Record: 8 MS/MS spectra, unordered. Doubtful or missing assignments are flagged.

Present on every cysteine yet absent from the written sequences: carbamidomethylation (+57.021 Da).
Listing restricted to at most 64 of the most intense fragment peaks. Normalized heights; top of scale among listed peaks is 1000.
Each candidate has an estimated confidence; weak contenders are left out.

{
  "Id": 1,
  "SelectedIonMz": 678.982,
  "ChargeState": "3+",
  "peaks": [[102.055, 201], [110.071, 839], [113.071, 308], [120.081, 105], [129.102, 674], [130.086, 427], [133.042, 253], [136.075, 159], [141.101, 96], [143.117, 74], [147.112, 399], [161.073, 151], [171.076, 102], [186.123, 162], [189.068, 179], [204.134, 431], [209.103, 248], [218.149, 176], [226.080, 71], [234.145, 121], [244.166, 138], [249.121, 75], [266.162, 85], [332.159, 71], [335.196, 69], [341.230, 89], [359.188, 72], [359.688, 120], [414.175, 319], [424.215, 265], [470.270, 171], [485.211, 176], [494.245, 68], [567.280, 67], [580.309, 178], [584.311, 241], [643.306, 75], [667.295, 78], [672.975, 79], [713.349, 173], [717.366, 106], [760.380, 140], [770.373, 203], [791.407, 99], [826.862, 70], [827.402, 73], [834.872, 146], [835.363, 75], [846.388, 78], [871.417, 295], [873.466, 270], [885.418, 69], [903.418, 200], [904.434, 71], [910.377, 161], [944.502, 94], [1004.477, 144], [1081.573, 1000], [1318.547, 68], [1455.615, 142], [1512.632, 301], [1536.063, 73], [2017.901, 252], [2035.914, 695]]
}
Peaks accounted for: no assignments
Likeliest peptide: none found
Neutral mass: 2033.924 Da

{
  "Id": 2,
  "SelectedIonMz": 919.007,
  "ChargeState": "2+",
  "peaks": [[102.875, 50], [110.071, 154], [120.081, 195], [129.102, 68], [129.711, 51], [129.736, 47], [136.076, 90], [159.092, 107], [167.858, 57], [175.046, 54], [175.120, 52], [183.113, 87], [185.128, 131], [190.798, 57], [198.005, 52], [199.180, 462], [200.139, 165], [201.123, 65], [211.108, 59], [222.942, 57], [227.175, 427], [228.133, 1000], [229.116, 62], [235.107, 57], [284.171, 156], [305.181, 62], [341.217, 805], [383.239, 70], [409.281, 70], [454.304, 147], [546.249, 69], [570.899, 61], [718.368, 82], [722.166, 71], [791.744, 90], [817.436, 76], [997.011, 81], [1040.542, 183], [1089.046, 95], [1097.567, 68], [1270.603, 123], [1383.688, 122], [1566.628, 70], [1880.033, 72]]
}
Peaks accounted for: no assignments
Likeliest peptide: unassigned
Neutral mass: 1835.999 Da

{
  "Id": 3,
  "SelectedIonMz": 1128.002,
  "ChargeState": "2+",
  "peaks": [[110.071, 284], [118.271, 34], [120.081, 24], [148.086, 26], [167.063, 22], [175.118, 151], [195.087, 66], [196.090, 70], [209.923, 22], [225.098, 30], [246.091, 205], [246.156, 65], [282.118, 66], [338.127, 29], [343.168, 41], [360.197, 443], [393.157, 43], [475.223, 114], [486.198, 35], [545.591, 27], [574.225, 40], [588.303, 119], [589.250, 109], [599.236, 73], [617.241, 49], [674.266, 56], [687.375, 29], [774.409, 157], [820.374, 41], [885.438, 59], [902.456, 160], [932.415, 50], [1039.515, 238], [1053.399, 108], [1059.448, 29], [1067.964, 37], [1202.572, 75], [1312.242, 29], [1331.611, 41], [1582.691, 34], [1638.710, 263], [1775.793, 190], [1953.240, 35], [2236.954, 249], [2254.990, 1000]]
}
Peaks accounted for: no assignments
Likeliest peptide: unidentified
Neutral mass: 2253.989 Da

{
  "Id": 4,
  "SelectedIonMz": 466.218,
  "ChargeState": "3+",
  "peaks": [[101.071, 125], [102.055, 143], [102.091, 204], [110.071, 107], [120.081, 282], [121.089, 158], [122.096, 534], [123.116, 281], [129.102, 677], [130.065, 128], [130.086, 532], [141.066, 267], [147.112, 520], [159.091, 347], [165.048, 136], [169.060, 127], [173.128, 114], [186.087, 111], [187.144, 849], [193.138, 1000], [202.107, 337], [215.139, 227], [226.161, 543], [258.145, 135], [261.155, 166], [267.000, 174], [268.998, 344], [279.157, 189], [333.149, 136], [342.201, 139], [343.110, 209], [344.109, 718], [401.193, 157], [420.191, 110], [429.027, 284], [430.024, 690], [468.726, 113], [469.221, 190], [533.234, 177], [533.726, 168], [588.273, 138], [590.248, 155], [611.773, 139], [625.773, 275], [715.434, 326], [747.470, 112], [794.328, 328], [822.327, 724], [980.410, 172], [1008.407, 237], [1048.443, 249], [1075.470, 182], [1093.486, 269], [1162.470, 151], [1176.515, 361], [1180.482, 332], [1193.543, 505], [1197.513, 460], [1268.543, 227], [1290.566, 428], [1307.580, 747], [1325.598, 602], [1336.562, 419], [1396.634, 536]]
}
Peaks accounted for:
| m/z | ion |
|---|---|
| 147.112 | y1 +K |
| 1325.598 | y10 |
| 186.087 | b2 +AN |
| 822.327 | b7 |
| 1008.407 | b8 +W |
| 129.102 | y1-H2O |
| 130.086 | y1-NH3 |
| 258.145 | y2-H2O |
| 279.157 | y4-H2O++ |
| 468.726 | y7-H2O++ |
| 469.221 | y7-NH3++ |
| 1193.543 | y9-H2O |
| 1307.580 | y10-H2O |
| 169.060 | b2-NH3 |
| 794.328 | a7 |
| 980.410 | a8 |
| 1396.634 | precursor |
| 342.201 | EVL internal |
| 101.071 | Q immonium |
| 102.055 | E immonium |
| 159.091 | W immonium |
Likeliest peptide: ANQEVLEWLEK with a calcium ion in place of two protons (+37.947 Da); the site is not settled
Match probability: 90%
Neutral mass: 1395.632 Da

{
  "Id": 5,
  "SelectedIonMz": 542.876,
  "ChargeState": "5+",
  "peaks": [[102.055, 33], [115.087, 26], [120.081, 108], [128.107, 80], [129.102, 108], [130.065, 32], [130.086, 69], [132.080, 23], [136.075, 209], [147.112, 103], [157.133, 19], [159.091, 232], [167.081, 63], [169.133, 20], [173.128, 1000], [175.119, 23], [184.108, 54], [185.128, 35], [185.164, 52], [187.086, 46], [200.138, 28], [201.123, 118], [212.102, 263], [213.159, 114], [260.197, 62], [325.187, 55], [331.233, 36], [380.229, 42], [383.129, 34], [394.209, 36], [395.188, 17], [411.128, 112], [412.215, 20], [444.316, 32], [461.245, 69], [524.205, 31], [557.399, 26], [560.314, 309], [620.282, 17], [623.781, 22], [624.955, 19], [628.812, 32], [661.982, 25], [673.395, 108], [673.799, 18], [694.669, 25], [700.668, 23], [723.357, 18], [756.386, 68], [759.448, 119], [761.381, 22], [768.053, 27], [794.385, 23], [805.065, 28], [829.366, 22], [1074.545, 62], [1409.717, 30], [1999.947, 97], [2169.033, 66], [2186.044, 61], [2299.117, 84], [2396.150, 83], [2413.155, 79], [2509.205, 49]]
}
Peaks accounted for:
| m/z | ion |
|---|---|
| 147.112 | y1 +K |
| 260.197 | y2 +L |
| 331.233 | y3 +A |
| 1999.947 | y18 |
| 2186.044 | y20 +SV |
| 2299.117 | y21 +L |
| 2413.155 | y22 +N |
| 805.065 | y22+++ |
| 201.123 | b2 +SI |
| 412.215 | b4 +PN |
| 129.102 | y1-H2O |
| 130.086 | y1-NH3 |
| 2169.033 | y20-NH3 |
| 2396.150 | y22-NH3 |
| 394.209 | b4-H2O |
| 395.188 | b4-NH3 |
| 829.366 | b15-NH3++ |
| 173.128 | a2 |
| 157.133 | AL-CO internal |
| 184.108 | PN-CO internal |
| 185.128 | AL internal |
| 185.164 | LV-CO internal |
| 212.102 | PN internal |
| 213.159 | LV internal |
| 325.187 | IPN internal |
| 136.075 | Y immonium |
| 159.091 | W immonium |
Likeliest peptide: SIPNLSVWRPADGNETSAAYLVALK, carrying a calcium ion in place of two protons (+37.947 Da) at an undetermined site
Match probability: 40%
Neutral mass: 2709.344 Da

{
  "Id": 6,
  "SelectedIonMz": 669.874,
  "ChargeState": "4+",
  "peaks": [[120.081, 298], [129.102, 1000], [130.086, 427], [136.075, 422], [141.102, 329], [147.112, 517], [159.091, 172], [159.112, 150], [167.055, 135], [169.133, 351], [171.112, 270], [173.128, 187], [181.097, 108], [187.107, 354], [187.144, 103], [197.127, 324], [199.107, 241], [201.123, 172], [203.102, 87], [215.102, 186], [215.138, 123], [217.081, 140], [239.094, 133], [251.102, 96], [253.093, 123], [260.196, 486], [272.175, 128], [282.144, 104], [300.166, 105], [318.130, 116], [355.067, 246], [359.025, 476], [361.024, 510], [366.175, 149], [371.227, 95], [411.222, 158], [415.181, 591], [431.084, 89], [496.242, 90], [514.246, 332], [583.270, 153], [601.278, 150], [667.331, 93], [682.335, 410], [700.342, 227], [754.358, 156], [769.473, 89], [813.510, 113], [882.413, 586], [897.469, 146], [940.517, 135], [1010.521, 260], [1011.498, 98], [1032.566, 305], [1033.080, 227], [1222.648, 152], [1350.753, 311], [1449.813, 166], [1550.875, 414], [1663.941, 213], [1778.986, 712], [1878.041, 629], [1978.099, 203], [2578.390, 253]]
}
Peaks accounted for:
| m/z | ion |
|---|---|
| 147.112 | y1 +K |
| 201.123 | b2 +SL |
| 1011.498 | b10 |
| 129.102 | y1-H2O |
| 130.086 | y1-NH3 |
| 173.128 | a2 |
Likeliest peptide: SLGN[+0.9840]VVDPLDVITGISLEGLHSKLAK
Match probability: 50%
Neutral mass: 2675.467 Da

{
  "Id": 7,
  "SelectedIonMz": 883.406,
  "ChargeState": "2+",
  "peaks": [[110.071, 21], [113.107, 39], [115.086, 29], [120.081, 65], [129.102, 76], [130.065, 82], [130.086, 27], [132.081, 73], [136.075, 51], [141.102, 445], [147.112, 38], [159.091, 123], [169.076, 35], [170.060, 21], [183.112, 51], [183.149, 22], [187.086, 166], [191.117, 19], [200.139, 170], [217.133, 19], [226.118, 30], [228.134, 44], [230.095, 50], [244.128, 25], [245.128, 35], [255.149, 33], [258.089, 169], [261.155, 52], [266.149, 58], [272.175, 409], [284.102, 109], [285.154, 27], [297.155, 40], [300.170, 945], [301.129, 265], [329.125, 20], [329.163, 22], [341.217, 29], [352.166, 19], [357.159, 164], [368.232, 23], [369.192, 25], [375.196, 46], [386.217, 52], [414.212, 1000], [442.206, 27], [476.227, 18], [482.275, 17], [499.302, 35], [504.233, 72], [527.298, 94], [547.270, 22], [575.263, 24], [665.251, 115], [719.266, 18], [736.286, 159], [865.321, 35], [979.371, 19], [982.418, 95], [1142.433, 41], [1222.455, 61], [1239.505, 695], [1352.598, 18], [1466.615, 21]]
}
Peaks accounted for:
| m/z | ion |
|---|---|
| 147.112 | y1 +K |
| 261.155 | y2 +N |
| 665.251 | y5 +CEN[+0.9840] |
| 1239.505 | y10 |
| 1352.598 | y11 +L |
| 1466.615 | y12 +N |
| 300.170 | b2 +LW |
| 414.212 | b3 +N |
| 527.298 | b4 +L |
| 129.102 | y1-H2O |
| 130.086 | y1-NH3 |
| 244.128 | y2-NH3 |
| 272.175 | a2 |
| 386.217 | a3 |
| 499.302 | a4 |
| 200.139 | NL-CO internal |
| 228.134 | NL internal |
| 301.129 | WN internal |
| 575.263 | PAVFC internal |
| 120.081 | F immonium |
| 159.091 | W immonium |
Likeliest peptide: LWNLPAVFCCEN[+0.9840]NK
Match probability: 30%
Neutral mass: 1764.797 Da

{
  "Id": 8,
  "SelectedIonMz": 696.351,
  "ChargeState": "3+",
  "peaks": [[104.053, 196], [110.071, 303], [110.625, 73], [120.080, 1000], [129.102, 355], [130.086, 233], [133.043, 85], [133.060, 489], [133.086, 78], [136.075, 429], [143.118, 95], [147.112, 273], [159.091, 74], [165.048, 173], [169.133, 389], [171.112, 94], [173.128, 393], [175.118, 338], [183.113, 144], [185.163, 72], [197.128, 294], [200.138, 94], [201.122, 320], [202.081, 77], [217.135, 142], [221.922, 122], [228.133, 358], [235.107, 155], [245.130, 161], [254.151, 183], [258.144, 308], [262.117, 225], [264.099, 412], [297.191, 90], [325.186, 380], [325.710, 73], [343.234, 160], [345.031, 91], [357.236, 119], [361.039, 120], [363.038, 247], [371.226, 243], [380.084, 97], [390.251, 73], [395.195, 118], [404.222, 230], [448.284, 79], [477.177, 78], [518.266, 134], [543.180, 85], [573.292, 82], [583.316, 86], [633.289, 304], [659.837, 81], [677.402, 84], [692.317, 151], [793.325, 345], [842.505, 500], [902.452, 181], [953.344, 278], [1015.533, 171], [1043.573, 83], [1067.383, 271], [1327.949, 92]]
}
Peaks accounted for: no assignments
Likeliest peptide: no confident match
Neutral mass: 2086.031 Da

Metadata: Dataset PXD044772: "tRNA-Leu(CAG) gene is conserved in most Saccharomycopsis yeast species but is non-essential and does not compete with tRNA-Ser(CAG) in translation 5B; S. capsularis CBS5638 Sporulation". The sample under study is from Saccharomycopsis capsularis. The study asks whether the conserved tRNA-Leu(CAG) gene in Saccharomycopsis yeasts causes CUG codons to be read as leucine as well as serine, especially during meiosis and sporulation. This dataset holds label-free proteomics of sporulating Saccharomycopsis capsularis CBS5638 cultures, processed either as column-fractionated peptides or as whole cell lysates. The aim is to detect which amino acid is found at CUG codon sites. Cleavage enzyme: trypsin. Spectrometer: Q Exactive. Fragment peaks have been charge-reduced to 1+ wherever their charge could be determined.